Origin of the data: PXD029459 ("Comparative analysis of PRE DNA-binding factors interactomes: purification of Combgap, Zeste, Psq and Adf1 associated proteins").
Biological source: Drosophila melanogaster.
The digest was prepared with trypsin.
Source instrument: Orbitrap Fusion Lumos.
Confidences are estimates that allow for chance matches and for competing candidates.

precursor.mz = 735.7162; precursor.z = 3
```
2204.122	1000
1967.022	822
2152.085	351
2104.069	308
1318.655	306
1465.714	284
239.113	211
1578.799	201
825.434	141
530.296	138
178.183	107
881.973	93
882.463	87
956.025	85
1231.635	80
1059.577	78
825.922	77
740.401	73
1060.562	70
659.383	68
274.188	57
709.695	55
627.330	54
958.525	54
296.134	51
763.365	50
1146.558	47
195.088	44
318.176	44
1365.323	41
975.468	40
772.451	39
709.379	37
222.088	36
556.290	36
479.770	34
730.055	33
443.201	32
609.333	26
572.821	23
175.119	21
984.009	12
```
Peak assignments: y1 +R 175.119, y2 +V 274.188, y5 +KQE 659.383, y8 +GEI 958.525, y8²⁺ 479.770, y9 +T 1059.577, y9²⁺ 530.296, y11 +GD 1231.635, y12 +S 1318.655, y13 +F 1465.714, y14 +L 1578.799, y15²⁺ +A 825.434, y16²⁺ +L 881.973, y18 +GF 1967.022, y18²⁺ 984.009, y19 +H 2104.069, b2 +TH 239.113, b3 +G 296.134, b4 +F 443.201, b5 +L 556.290, b6 +A 627.330, b7 +L 740.401, b11 1146.558, internal HG 195.088
First choice: THGFLALFSGDTGEIKQEVR
Probability: 0.99
Runners-up: none
PTMs: none; Intensity explained: 60%; Bonds covered: 14 of 19; Source protein: RuvB-like helicase 2 (rept, Q9V3K3); Position in protein: 250-269; Organism: Drosophila melanogaster